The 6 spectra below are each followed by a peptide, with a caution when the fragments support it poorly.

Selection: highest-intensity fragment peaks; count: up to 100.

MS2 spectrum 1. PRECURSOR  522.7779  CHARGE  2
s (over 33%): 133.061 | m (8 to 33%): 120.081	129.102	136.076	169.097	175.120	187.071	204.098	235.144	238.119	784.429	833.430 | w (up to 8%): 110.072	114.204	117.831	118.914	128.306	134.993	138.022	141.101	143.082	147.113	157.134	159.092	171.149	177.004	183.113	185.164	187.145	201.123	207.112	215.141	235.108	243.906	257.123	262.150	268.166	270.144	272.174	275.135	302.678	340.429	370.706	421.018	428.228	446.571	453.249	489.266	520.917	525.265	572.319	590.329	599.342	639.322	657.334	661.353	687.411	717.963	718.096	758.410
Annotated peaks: nothing assigned
Sequences that fit: not identified

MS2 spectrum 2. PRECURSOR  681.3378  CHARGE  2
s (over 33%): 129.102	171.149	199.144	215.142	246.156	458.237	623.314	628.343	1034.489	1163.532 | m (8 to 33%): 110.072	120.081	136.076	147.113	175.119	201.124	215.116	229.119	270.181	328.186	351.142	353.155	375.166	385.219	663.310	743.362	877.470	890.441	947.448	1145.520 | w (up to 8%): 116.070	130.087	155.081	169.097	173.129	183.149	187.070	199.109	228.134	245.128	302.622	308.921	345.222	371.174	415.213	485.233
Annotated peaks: nothing assigned
Sequences that fit: unknown

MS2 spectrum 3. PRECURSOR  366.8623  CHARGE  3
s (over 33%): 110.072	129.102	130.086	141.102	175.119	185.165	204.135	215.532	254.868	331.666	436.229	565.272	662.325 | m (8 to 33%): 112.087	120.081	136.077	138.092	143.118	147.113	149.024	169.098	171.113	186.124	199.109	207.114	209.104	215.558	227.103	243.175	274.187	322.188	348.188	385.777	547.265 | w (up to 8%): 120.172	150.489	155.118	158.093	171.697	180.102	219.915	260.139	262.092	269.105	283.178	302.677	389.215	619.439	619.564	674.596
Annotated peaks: nothing assigned
Sequences that fit: unidentified

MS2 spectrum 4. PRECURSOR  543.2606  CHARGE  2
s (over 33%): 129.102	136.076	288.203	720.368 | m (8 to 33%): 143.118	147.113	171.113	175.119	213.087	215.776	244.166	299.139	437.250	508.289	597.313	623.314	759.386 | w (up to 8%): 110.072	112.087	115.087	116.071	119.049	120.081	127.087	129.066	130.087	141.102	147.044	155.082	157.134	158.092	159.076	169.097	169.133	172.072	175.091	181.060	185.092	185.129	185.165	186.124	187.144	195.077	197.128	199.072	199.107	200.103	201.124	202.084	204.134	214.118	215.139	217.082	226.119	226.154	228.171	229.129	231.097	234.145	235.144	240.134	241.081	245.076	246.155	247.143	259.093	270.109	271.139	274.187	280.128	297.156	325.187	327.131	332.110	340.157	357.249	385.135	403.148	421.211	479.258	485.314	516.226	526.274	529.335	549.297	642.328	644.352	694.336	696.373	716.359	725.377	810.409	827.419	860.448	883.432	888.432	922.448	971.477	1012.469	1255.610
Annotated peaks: 147.113 [y1], 244.166 [y2], 357.249 [y3], 529.335 [y5], 644.352 [y6], 759.386 [y7], 922.448 [y8], 327.131 [b2], 129.102 [y1-H2O], 130.087 [y1-NH3], 226.154 [y2-H2O], 299.139 [a2], 332.110 [int(DDT)], 403.148 [int(DDTA)], 136.076 [immonium Y]
Sequences that fit:
#1 YYDDTALPK, 0.95
Precursor error: -1.0 ppm

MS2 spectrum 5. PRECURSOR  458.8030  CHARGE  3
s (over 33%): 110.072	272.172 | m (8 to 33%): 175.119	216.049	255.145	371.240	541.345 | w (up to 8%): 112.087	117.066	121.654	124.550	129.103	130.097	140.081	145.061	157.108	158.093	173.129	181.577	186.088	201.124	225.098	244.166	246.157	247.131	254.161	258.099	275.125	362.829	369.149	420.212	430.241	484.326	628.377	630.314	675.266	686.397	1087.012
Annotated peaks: nothing assigned
Sequences that fit: unassigned

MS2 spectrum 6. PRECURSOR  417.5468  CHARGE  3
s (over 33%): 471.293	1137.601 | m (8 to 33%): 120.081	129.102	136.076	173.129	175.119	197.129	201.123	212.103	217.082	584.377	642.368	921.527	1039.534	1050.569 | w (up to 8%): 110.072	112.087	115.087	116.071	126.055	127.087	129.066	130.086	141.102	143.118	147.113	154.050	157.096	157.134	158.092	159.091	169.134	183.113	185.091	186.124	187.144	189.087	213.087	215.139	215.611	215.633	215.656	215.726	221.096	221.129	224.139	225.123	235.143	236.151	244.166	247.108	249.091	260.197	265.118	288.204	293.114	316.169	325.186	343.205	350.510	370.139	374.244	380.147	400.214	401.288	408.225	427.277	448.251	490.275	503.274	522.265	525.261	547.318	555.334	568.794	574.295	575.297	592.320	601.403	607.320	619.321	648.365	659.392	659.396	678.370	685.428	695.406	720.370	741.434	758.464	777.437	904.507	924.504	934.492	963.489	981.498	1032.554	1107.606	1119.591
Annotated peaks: 175.119 [y1], 522.265 [y4], 678.370 [y5], 777.437 [y6], 924.504 [y7], 1039.534 [y8], 568.794 [y9^2], 212.103 [b2], 158.092 [y1-NH3], 112.087 [immonium R-NH3], 120.081 [immonium F], 136.076 [immonium Y]
Sequences that fit:
#1 NPDFVRPSYR, 0.95
Precursor error: -1.4 ppm

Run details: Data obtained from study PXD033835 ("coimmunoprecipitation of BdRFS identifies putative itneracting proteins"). Source organism: Brachypodium distachyon. Co-IP eluates run briefly on 12.5% SDS-PAGE, excised as single band, reduced, alkylated, in-gel trypsin digested; nanoLC on C18 PepMap 25 cm, 30 min gradient; Q Exactive HF-X top-15 DDA with HCD. Proteins were proteolysed with trypsin. Processing: isotope clusters collapsed and converted to charge 1; other peaks left as measured.